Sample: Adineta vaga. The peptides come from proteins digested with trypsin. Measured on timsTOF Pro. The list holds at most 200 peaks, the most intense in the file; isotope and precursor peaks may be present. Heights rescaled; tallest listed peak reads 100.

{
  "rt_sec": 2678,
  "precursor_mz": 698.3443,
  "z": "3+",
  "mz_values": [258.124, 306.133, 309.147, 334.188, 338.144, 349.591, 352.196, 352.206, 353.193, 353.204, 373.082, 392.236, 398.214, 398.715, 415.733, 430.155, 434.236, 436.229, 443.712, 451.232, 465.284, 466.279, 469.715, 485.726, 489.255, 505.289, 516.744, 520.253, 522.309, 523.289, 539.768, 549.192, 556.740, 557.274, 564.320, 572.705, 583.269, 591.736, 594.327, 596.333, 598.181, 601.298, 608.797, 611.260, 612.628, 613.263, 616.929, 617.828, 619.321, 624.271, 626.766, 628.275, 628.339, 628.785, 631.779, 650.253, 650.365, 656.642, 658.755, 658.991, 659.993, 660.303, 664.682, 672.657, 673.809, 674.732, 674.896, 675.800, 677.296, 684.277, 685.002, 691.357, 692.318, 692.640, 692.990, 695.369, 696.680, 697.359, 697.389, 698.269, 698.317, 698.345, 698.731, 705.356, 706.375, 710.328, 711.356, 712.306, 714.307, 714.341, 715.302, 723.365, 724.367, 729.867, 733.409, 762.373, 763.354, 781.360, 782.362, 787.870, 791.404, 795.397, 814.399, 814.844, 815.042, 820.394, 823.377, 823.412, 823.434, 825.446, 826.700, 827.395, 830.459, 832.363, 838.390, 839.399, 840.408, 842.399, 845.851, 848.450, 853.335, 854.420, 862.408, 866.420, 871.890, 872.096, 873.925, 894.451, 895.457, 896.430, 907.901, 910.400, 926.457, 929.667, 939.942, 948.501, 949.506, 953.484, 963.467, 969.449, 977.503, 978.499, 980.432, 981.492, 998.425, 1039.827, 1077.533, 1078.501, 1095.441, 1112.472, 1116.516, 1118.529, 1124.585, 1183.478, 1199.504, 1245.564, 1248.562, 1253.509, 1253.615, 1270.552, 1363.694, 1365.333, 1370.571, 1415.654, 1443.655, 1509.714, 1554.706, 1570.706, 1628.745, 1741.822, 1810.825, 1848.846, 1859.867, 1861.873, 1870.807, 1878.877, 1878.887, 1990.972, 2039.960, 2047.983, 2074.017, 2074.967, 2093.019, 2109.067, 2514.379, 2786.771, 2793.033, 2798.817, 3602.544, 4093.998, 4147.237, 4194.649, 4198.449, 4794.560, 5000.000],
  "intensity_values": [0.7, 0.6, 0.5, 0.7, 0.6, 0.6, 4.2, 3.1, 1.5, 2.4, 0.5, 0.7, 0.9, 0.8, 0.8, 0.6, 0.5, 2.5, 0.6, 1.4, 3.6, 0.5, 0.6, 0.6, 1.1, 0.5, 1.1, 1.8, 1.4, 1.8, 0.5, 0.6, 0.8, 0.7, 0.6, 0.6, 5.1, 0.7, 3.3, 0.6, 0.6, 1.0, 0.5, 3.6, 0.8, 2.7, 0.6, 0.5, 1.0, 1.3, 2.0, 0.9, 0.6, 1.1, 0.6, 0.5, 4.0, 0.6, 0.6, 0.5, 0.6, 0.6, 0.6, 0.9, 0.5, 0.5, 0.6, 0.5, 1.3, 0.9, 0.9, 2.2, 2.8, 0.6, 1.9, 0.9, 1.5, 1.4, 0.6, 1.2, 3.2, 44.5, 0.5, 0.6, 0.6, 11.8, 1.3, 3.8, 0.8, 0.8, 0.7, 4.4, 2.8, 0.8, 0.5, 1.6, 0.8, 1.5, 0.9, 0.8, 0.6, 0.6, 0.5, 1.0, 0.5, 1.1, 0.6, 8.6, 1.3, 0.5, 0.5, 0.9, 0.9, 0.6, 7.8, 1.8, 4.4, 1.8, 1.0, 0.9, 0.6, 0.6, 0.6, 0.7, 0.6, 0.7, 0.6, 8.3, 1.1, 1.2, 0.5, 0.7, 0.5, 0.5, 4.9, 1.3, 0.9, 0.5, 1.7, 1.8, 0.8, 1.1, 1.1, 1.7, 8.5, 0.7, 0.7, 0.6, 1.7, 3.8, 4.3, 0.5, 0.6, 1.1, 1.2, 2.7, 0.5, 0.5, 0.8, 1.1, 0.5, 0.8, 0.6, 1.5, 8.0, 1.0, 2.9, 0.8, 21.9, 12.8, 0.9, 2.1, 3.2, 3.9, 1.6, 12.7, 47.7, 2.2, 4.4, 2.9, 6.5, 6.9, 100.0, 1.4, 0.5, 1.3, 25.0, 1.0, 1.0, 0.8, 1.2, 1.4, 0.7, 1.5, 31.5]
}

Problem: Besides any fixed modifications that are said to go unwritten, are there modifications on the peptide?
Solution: Yes, this peptide has carbamidomethylation on C14.

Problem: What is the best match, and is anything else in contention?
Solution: TIHLGEPTQFEKEC(cam)FTR
Posterior probability: 99%

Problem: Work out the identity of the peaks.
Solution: 334.188 [b3-H2O], 352.196 [b3], 465.284 [b4], 489.255 [b9²⁺], 522.309 [b5], 583.269 [y4], 691.357 [b12²⁺], 698.345 [parent³⁺], 712.306 [y5], 823.377 [y6-NH3], 827.395 [b14-NH3²⁺], 840.408 [y6], 862.408 [y14-H2O²⁺], 939.942 [y15²⁺], 949.506 [a9], 969.449 [y7], 977.503 [b9], 1116.516 [y8], 1124.585 [b10], 1253.615 [b11], 1363.694 [b12-H2O], 1554.706 [y12-NH3], 1628.745 [y13], 1741.822 [y14], 1861.873 [y15-NH3], 1878.877 [y15], 2093.019 [parent]
Another precursor seems to contribute: EAHLC(cam)VLASNC(cam)DEANYVK, charge 3, m/z 698.32; its peaks: 338.144 [b3], 451.232 [b4], 523.289 [y4], 594.327 [y5], 611.260 [b5], 710.328 [b6], 723.365 [y6], 823.412 [b7], 838.390 [y7], 894.451 [b8], 998.425 [y8], 1112.472 [y9], 1199.504 [y10]